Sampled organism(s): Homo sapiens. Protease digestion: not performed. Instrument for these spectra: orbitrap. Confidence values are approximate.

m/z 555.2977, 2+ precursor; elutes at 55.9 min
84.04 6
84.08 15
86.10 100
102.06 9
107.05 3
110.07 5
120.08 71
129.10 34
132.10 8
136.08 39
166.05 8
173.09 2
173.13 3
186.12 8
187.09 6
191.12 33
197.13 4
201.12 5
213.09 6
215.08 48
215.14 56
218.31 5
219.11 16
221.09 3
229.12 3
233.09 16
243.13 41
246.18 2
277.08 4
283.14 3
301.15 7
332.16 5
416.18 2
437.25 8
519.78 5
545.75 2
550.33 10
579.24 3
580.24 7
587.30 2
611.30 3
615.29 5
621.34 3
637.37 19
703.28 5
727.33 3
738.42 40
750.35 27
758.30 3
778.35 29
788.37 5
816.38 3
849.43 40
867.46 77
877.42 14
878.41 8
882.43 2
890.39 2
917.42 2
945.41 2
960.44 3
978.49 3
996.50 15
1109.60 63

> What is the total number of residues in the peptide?
A total of 9 residues.

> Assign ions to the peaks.
y3 +RYV = 437.25, y4 +I = 550.33, y5 +S = 637.37, y6 +T = 738.42, y7 +E = 867.46, y8 +E = 996.50, b2 +LE = 243.13, y8-18 = 978.49, a2 = 215.14, int. SI-28 = 173.13, int. SI = 201.12, Imm-E-18 = 84.04, Imm-L/I = 86.10, Imm-E = 102.06, Imm-Y = 136.08

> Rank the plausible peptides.
LEETSIRYV
Match probability: 99%

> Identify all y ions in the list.
y3, y4, y5, y6, y7 and y8.